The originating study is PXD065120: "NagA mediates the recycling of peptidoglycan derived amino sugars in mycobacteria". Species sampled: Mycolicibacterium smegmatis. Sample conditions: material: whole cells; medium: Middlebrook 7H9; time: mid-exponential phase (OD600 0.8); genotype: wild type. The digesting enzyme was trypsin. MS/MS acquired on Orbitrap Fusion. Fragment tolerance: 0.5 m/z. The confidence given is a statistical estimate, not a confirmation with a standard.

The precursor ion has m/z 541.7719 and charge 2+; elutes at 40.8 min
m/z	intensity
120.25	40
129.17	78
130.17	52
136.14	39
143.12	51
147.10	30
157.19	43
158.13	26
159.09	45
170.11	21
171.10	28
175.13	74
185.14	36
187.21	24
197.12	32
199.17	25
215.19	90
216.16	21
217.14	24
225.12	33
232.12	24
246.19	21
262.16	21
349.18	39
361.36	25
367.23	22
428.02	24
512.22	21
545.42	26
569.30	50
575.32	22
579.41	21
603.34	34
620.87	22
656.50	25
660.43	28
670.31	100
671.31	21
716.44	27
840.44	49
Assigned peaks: 147.10 (y(1)); 262.16 (y(2)); 349.18 (y(3)); 512.22 (y(4)); 569.30 (y(5)); 670.31 (y(6)); 840.44 (y(8)); 129.17 (y(1)-H2O); 225.12 (b(2)-H2O); 716.44 (b(7)-H2O); 215.19 (a(2)); 136.14 (imm Y); 671.31 (y(6) 13C)
Possible identities:
1. ELGITGYSDK (confidence 99%)
Calculated mass: 1081.5292 Da; Error: +0.1 ppm; Share of listed intensity explained: 42%; Backbone bonds with an ion: 7 of 9; Organism: Mycolicibacterium smegmatis; Observed mass: 1081.529 Da